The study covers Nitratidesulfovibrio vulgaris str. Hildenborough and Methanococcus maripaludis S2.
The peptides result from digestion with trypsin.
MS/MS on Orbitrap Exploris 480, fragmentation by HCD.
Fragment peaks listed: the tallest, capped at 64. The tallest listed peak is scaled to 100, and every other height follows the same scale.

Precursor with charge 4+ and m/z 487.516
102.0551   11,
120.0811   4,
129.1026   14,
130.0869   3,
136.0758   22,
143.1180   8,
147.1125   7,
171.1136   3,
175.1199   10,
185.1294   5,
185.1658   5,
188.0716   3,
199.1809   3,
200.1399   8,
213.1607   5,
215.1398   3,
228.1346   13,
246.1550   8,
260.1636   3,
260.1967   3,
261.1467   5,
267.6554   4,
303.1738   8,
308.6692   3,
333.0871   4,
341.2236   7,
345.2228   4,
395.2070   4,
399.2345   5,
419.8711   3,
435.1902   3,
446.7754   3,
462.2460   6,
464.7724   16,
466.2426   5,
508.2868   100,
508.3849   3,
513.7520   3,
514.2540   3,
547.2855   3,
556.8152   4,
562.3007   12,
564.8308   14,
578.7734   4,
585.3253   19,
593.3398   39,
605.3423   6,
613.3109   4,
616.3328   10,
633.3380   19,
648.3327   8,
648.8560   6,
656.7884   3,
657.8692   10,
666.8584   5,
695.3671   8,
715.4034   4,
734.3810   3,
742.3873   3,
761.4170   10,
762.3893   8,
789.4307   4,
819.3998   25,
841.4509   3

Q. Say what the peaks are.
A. 175.12 (y1); 345.22 (y3); 715.40 (y6); 464.77 (y8 2+); 508.29 (y9 2+); 564.83 (y10 2+); 593.34 (y11 2+); 657.87 (y12 2+); 399.23 (b3); 562.30 (b4); 633.34 (b5); 762.39 (b6); 819.40 (b7); 648.86 (y12-H2O 2+); 605.34 (a5); 734.38 (a6); 143.12 (int GI-CO); 171.11 (int GI); 185.13 (int LA); 102.06 (imm E); 136.08 (imm Y)

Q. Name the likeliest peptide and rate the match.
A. LREYAEGISGREQLAVR
Estimated confidence: near certain

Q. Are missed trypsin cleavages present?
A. 2, located after R2 and R11.

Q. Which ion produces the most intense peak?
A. Peak m/z 508.2868 -> y9 2+: the last 9 residues (SGREQLAVR), charge 2+.

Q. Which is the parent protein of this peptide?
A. Thermosome subunit (H0S71_04300, A0A7J9S155, Methanococcus maripaludis), residues 415 to 431 (other genes whose proteins hold it: 3).